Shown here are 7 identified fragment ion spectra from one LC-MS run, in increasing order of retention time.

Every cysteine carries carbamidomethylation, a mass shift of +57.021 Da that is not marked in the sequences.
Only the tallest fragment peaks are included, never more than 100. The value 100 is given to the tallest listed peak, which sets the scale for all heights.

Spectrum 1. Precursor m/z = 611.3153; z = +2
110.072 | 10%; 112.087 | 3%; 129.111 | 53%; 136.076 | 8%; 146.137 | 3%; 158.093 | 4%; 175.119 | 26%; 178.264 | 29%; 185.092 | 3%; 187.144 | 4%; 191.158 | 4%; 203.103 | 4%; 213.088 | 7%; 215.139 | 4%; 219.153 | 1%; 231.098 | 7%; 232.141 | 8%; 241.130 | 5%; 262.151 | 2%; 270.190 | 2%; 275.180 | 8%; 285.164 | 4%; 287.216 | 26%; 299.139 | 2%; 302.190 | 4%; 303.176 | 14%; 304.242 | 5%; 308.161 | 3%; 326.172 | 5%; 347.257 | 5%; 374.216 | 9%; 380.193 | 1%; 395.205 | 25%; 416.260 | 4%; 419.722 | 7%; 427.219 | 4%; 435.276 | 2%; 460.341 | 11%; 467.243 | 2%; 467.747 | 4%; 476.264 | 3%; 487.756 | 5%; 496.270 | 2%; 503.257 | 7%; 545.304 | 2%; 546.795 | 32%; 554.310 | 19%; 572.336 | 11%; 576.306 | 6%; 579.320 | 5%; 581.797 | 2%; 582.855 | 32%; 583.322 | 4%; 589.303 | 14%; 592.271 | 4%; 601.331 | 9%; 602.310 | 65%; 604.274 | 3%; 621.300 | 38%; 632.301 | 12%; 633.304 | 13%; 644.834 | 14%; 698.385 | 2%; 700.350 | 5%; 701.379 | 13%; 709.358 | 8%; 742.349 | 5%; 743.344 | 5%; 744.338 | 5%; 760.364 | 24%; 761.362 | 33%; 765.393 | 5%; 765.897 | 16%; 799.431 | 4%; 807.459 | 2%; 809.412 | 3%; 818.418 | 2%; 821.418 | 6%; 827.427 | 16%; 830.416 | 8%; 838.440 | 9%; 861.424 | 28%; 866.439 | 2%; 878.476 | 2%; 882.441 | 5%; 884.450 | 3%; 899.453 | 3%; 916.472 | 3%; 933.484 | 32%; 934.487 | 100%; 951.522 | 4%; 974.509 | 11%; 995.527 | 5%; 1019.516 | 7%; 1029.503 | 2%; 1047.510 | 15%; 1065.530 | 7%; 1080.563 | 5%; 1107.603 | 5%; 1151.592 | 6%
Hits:
  ETITRPEGYR (99%)
Mods: none
Monoisotopic mass: 1220.6149 Da
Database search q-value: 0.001
Taxon: Rhizobium etli
Ions assigned: 175.119: y(1), 395.205: y(3), 621.300: y(5), 496.270: y(8)++, 546.795: y(9)++, 231.098: b(2), 601.331: b(5), 698.385: b(6), 827.427: b(7), 884.450: b(8), 1047.510: b(9), 158.093: y(1)-NH3, 604.274: y(5)-NH3, 861.424: y(7)-NH3, 974.509: y(8)-NH3, 487.756: y(8)-NH3++, 213.088: b(2)-H2O, 326.172: b(3)-H2O, 427.219: b(4)-H2O, 583.322: b(5)-H2O, 809.412: b(7)-H2O, 866.439: b(8)-H2O, 1029.503: b(9)-H2O, 203.103: a(2), 799.431: a(7), 1019.516: a(9), 602.310: precursor-H2O++, 112.087: Imm-R-NH3, 136.076: Imm-Y

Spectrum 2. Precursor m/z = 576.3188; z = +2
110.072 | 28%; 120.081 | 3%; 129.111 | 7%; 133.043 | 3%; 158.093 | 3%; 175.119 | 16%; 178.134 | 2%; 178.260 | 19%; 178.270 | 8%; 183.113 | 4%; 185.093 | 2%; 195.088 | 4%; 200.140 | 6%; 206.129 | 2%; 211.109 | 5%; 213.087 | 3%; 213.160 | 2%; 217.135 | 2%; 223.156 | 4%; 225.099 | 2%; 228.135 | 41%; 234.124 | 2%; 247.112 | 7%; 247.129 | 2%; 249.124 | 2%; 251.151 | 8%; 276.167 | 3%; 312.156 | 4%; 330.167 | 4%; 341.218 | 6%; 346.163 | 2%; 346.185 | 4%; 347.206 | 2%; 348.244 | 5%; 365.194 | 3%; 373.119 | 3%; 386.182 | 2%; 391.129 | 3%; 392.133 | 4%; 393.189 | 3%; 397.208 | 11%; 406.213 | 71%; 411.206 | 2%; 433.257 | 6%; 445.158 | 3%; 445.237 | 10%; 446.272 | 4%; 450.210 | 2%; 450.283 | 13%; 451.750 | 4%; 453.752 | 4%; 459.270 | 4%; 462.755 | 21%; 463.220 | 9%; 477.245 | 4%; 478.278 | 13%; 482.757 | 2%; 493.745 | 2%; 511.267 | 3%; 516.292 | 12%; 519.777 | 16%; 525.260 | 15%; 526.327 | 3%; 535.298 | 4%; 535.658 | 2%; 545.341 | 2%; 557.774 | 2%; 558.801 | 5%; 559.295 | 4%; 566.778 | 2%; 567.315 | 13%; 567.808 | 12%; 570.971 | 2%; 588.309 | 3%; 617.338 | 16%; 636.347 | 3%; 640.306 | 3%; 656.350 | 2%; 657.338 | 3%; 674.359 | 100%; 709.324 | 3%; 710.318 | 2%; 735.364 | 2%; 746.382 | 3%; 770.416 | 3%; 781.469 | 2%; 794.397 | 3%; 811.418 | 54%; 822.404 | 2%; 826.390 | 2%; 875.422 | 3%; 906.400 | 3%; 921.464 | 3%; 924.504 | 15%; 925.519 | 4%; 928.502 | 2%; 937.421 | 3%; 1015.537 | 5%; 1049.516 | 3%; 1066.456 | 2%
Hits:
  LNLHGTGLGNR (99%)
Mods: none
Monoisotopic mass: 1150.6207 Da
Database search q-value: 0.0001
Taxon: Rhizobium etli
Ions assigned: 175.119: y(1), 346.185: y(3), 459.270: y(4), 516.292: y(5), 617.338: y(6), 674.359: y(7), 811.418: y(8), 406.213: y(8)++, 924.504: y(9), 462.755: y(9)++, 519.777: y(10)++, 228.135: b(2), 341.218: b(3), 478.278: b(4), 535.298: b(5), 636.347: b(6), 158.093: y(1)-NH3, 656.350: y(7)-H2O, 657.338: y(7)-NH3, 794.397: y(8)-NH3, 397.208: y(8)-H2O++, 453.752: y(9)-H2O++, 511.267: y(10)-NH3++, 211.109: b(2)-NH3, 200.140: a(2), 450.283: a(4), 567.315: precursor-H2O++, 567.808: precursor-NH3++, 195.088: internal HG, 223.156: internal LH-CO, 251.151: internal LH, 365.194: internal NLH, 110.072: Imm-H

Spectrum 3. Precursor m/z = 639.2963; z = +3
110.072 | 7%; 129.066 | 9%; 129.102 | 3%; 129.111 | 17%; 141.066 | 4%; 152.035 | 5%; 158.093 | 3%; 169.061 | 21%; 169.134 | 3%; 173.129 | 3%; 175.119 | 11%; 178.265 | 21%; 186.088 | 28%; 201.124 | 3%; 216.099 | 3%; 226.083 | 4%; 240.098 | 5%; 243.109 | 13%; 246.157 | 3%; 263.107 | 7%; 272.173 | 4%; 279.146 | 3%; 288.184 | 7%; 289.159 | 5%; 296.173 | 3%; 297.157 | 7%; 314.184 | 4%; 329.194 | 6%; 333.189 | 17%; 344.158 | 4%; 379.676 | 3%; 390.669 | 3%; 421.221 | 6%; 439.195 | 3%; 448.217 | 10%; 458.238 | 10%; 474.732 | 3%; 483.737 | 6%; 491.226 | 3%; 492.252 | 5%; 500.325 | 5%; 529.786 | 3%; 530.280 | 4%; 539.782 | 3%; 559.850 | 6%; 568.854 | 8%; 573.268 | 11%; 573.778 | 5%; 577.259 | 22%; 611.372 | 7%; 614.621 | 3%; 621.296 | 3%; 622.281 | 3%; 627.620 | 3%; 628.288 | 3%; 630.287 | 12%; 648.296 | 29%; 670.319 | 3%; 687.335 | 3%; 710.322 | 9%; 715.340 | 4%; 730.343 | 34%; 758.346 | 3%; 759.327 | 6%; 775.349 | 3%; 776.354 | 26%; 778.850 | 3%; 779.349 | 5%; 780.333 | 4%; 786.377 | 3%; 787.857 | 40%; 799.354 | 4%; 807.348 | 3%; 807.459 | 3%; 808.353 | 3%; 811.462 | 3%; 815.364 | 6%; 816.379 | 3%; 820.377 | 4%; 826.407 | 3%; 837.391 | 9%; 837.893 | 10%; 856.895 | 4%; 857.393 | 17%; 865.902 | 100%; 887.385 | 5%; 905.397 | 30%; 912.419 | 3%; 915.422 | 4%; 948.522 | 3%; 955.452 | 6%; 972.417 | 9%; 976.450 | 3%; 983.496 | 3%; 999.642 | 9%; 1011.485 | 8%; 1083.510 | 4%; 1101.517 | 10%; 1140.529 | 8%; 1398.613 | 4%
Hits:
  GQGVDSRDPVEQAEDSAR (99%)
Mods: none
Monoisotopic mass: 1914.8668 Da
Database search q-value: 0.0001
Taxon: Rhizobium etli
Ions assigned: 175.119: y(1), 246.157: y(2), 333.189: y(3), 448.217: y(4), 577.259: y(5), 648.296: y(6), 776.354: y(7), 905.397: y(8), 1101.517: y(10), 730.343: y(13)++, 787.857: y(14)++, 837.391: y(15)++, 865.902: y(16)++, 186.088: b(2), 243.109: b(3), 815.364: b(8), 912.419: b(9), 1011.485: b(10), 1140.529: b(11), 670.319: b(13)++, 216.099: y(4)-NH3++, 630.287: y(6)-H2O, 758.346: y(7)-H2O, 759.327: y(7)-NH3, 379.676: y(7)-H2O++, 887.385: y(8)-H2O, 1083.510: y(10)-H2O, 778.850: y(14)-H2O++, 779.349: y(14)-NH3++, 856.895: y(16)-H2O++, 857.393: y(16)-NH3++, 169.061: b(2)-NH3, 226.083: b(3)-NH3, 439.195: b(5)-H2O, 158.093: a(2), 983.496: a(10), 458.238: internal VDSR, 837.893: y(15)++ iso1

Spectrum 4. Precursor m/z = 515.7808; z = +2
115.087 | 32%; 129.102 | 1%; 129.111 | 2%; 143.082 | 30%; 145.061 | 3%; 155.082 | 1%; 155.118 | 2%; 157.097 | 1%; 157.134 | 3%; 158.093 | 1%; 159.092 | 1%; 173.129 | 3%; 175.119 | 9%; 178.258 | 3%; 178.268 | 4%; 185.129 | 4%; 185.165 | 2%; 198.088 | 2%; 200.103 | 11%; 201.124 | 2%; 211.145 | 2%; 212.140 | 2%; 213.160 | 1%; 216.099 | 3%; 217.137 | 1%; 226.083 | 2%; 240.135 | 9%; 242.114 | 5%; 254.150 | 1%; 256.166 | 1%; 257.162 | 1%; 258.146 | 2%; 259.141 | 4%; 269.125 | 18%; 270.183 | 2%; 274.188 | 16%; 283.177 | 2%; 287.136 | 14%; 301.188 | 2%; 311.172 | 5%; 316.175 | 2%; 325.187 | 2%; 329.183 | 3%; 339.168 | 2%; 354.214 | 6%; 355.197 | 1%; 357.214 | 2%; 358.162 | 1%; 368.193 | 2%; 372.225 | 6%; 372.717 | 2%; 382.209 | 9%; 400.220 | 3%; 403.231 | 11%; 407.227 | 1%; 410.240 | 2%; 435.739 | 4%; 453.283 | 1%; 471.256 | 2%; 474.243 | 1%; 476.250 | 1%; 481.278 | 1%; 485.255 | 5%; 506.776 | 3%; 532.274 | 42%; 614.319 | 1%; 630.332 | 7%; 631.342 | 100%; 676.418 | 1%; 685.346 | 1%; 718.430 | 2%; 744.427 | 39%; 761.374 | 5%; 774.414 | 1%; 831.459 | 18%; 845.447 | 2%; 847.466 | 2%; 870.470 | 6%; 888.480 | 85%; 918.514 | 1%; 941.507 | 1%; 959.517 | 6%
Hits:
  AAGSIVEEVR (99%)
Mods: none
Monoisotopic mass: 1029.5455 Da
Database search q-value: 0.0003
Taxon: Rhizobium etli
Ions assigned: 175.119: y(1), 274.188: y(2), 403.231: y(3), 532.274: y(4), 631.342: y(5), 316.175: y(5)++, 744.427: y(6), 372.717: y(6)++, 831.459: y(7), 888.480: y(8), 959.517: y(9), 143.082: b(2), 200.103: b(3), 287.136: b(4), 400.220: b(5), 158.093: y(1)-NH3, 257.162: y(2)-NH3, 614.319: y(5)-NH3, 407.227: y(7)-H2O++, 870.470: y(8)-H2O, 435.739: y(8)-H2O++, 941.507: y(9)-H2O, 471.256: y(9)-H2O++, 269.125: b(4)-H2O, 382.209: b(5)-H2O, 481.278: b(6)-H2O, 115.087: a(2), 259.141: a(4), 372.225: a(5), 506.776: precursor-H2O++, 145.061: internal GS, 173.129: internal SI-CO, 185.165: internal IV-CO, 198.088: internal AGS-H2O, 201.124: internal SI, 213.160: internal IV, 216.099: internal AGS, 240.135: internal GSI-H2O, 258.146: internal GSI, 329.183: internal AGSI, 358.162: internal VEE
Likely also present: ALATALEQGR/2 at m/z 515.29, with 185.129: b(2), 256.166: b(3), 357.214: b(4), 774.414: y(7), 845.447: y(8)

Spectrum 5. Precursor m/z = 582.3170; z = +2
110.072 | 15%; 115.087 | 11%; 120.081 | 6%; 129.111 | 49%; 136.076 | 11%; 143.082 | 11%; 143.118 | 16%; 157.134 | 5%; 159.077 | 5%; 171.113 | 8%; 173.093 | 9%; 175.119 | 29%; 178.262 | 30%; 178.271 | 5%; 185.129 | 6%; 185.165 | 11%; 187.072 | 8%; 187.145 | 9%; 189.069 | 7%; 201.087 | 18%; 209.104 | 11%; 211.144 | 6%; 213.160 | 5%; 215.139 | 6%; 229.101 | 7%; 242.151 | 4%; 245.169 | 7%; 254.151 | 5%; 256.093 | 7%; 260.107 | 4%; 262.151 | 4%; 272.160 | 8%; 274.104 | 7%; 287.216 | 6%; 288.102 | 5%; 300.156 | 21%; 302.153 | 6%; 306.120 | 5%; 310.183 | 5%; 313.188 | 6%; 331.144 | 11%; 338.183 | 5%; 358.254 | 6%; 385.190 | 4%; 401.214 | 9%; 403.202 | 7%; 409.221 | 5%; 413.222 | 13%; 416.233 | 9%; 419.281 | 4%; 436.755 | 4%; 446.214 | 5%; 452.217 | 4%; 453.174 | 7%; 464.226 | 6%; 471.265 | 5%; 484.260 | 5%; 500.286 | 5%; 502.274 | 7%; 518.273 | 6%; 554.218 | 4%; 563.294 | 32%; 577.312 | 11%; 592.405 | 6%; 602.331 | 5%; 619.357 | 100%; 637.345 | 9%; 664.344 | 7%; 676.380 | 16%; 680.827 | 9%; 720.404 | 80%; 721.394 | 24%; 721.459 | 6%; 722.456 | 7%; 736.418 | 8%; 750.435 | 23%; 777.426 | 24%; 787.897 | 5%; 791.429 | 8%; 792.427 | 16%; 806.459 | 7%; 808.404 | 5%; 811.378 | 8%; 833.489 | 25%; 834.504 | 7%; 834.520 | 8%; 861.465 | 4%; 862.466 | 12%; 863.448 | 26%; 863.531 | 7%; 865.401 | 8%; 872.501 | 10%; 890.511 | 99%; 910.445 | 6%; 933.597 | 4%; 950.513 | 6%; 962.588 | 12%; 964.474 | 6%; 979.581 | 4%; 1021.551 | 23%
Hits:
  AAMGLTPLAYR (99%)
Mods: none
Monoisotopic mass: 1162.6169 Da
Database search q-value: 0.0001
Taxon: Rhizobium etli
Ions assigned: 175.119: y(1), 338.183: y(2), 409.221: y(3), 619.357: y(5), 310.183: y(5)++, 720.404: y(6), 833.489: y(7), 890.511: y(8), 1021.551: y(9), 143.082: b(2), 331.144: b(4), 602.331: y(5)-NH3, 872.501: y(8)-H2O, 436.755: y(8)-H2O++, 502.274: y(9)-H2O++, 115.087: a(2), 254.151: internal GLT-H2O, 260.107: internal AMG, 272.160: internal GLT, 302.153: internal MGL, 403.202: internal MGLT, 136.076: Imm-Y

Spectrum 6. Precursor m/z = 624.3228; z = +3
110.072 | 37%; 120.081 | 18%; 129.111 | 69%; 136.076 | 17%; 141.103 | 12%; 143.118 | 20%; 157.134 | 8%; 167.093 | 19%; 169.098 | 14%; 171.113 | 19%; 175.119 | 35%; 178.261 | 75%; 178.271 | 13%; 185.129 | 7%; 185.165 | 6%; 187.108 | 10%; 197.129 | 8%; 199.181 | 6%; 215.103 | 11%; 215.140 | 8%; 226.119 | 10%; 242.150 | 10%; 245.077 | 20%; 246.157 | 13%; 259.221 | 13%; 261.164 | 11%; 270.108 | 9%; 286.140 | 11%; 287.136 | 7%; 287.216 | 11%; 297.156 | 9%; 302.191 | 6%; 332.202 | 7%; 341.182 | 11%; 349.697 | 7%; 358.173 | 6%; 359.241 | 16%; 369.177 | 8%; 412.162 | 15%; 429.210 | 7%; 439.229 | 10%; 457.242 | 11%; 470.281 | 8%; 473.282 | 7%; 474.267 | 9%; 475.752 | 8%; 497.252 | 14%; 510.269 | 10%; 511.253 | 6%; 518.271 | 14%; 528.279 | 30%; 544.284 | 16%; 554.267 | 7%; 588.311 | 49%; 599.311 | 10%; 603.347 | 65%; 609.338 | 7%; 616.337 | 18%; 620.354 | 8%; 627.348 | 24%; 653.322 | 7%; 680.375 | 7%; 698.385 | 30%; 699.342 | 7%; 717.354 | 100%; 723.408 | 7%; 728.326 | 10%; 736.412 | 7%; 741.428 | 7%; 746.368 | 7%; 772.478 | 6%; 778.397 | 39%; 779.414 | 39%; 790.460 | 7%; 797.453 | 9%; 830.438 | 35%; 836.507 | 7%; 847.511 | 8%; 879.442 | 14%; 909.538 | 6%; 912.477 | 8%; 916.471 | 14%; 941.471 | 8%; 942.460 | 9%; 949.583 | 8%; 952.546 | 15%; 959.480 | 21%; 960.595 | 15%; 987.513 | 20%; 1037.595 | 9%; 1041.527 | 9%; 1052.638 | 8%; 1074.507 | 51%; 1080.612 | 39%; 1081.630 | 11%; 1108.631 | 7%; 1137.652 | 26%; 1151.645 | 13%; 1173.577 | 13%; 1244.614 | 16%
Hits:
  VAASQAVAVDEIENDLAR (99%)
Mods: none
Monoisotopic mass: 1869.9432 Da
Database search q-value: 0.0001
Taxon: Rhizobium etli
Ions assigned: 175.119: y(1), 246.157: y(2), 359.241: y(3), 474.267: y(4), 588.311: y(5), 717.354: y(6), 830.438: y(7), 959.480: y(8), 1074.507: y(9), 1173.577: y(10), 1244.614: y(11), 171.113: b(2), 242.150: b(3), 457.242: b(5), 528.279: b(6), 627.348: b(7), 698.385: b(8), 797.453: b(9), 912.477: b(10), 1041.527: b(11), 699.342: y(6)-H2O, 941.471: y(8)-H2O, 942.460: y(8)-NH3, 439.229: b(5)-H2O, 510.269: b(6)-H2O, 511.253: b(6)-NH3, 609.338: b(7)-H2O, 680.375: b(8)-H2O, 143.118: a(2), 286.140: internal AVD, 287.136: internal ASQ, 358.173: internal AASQ

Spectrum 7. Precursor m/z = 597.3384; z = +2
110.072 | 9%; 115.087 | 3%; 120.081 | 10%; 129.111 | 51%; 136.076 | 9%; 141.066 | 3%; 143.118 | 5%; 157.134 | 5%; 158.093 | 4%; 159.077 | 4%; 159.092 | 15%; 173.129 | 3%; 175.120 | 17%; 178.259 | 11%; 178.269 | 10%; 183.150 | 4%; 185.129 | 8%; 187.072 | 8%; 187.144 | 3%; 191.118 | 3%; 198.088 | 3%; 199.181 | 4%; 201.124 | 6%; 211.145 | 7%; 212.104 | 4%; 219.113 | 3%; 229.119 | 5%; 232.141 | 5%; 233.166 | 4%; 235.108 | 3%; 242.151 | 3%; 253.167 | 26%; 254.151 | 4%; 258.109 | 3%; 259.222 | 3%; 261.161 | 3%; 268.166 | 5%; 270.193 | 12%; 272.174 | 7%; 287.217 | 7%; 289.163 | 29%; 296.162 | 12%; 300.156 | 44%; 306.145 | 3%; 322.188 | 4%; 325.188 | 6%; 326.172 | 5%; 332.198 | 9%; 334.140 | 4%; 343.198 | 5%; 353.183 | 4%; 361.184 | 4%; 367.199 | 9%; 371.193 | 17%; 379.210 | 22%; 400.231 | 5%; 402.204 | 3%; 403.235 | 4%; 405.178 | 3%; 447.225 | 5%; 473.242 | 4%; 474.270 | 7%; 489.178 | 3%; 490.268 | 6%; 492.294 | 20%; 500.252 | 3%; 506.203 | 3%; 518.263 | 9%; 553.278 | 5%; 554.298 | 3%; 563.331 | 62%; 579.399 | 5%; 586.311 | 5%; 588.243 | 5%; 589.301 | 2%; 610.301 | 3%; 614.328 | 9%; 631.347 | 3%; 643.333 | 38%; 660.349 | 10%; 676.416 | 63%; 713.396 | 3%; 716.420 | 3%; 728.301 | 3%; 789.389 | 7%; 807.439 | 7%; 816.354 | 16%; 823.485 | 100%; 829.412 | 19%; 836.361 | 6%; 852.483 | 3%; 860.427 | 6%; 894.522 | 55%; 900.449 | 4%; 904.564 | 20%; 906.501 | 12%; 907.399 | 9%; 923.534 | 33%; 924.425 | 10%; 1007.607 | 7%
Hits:
  ADLAFIAIGFR (99%)
Mods: none
Monoisotopic mass: 1192.6604 Da
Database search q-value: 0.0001
Taxon: Rhizobium etli
Ions assigned: 175.120: y(1), 322.188: y(2), 379.210: y(3), 492.294: y(4), 563.331: y(5), 676.416: y(6), 823.485: y(7), 894.522: y(8), 1007.607: y(9), 187.072: b(2), 300.156: b(3), 371.193: b(4), 518.263: b(5), 631.347: b(6), 158.093: y(1)-NH3, 353.183: b(4)-H2O, 500.252: b(5)-H2O, 159.077: a(2), 343.198: a(4), 490.268: a(5), 157.134: internal LA-CO, 185.129: internal LA, 191.118: internal AF-CO, 201.124: internal DL-CO, 219.113: internal AF, 229.119: internal DL, 233.166: internal FI-CO, 242.151: internal AIG, 261.161: internal FI, 332.198: internal LAF, 403.235: internal AFIA, 447.225: internal DLAF, 120.081: Imm-F

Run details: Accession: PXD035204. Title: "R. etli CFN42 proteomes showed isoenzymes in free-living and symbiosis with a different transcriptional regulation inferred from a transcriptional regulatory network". Sample organism: Rhizobium etli CFN 42. Sample details: strain: CFN42; material: free-living cells; setting: free-living culture; time: 6 h growth; medium: minimal medium with ammonium chloride and succinate. The proteins were cleaved with trypsin. Recorded with HCD fragmentation (instrument: LTQ).